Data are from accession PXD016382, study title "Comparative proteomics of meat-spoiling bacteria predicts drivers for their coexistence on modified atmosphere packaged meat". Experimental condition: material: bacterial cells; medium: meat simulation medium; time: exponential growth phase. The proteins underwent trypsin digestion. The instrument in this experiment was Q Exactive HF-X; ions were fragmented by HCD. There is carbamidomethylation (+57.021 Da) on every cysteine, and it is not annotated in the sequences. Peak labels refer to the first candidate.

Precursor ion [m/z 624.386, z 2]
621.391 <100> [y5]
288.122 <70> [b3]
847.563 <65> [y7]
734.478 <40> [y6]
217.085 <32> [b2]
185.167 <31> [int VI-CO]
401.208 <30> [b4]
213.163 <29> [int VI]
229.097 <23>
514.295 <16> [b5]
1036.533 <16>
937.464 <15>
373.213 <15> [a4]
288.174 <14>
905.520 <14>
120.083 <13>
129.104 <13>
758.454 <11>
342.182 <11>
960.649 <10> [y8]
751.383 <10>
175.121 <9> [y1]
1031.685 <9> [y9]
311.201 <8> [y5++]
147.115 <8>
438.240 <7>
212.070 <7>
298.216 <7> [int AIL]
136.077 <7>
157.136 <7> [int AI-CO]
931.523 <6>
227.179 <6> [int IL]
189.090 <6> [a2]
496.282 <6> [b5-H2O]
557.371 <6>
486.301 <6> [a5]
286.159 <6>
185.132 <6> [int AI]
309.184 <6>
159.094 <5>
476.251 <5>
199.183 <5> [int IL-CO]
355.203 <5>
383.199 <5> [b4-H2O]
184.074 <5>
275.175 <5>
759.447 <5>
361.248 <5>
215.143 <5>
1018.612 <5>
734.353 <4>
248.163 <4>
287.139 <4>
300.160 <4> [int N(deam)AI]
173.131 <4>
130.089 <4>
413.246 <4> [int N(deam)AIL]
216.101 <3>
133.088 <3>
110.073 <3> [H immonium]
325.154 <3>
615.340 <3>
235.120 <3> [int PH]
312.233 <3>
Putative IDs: {"TN(deam)AILLPHVIR": 0.98}
PTMs: deamidation on N2; Calculated mass: 1246.7398 Da; Share of listed intensity explained: 66%; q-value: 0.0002; Species: Carnobacterium maltaromaticum; Residues whose order the peaks leave open: T1-N2, P7-I10